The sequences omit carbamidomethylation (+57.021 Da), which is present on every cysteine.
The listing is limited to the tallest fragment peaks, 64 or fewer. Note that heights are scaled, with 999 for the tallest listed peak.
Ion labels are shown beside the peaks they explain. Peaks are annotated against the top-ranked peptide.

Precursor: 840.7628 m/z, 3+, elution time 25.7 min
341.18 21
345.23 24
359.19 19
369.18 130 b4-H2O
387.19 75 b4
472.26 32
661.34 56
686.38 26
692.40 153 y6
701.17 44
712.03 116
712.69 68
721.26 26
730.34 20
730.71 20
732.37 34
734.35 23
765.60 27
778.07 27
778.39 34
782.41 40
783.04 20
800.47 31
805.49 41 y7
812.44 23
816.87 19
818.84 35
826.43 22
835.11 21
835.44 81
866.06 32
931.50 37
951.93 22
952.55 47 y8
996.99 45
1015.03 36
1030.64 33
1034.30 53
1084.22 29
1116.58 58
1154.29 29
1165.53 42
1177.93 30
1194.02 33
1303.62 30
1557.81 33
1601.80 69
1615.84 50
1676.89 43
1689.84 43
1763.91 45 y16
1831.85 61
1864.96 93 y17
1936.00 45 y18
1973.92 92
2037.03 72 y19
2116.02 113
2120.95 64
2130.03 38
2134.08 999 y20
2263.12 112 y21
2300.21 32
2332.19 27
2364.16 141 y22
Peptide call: GVTEPTATFSACFGAAFLPLHPTK [90%]
Modifications: only the fixed ones; Elemental formula: C116H174N28O33S; Precursor mass error: +5.8 ppm; Bonds covered: 10 of 23; Precursor neutral mass: 2519.267 Da; Residues the ladder does not order: G1-V2, F9-A16, P19-K24

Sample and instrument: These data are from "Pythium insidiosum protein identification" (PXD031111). Sample source (organism): Pythium sp. PV So7. Cell-free culture filtrate from Sabouraud dextrose broth cultures (7 days), concentrated, separated by SDS-PAGE, gel lanes cut and in-gel trypsin digested; nano-LC C18 (45 min gradient), micrOTOF-Q II data-dependent MS/MS; Mascot search against the Pi-S genome. Conditions of this sample: strain: Pi-S; material: cell-free culture filtrate; medium: Sabouraud dextrose broth; time: 7 days; treatment: 37 °C (body temperature). The sample was digested using trypsin. Instrument: Bruker Daltonics micrOTOF series.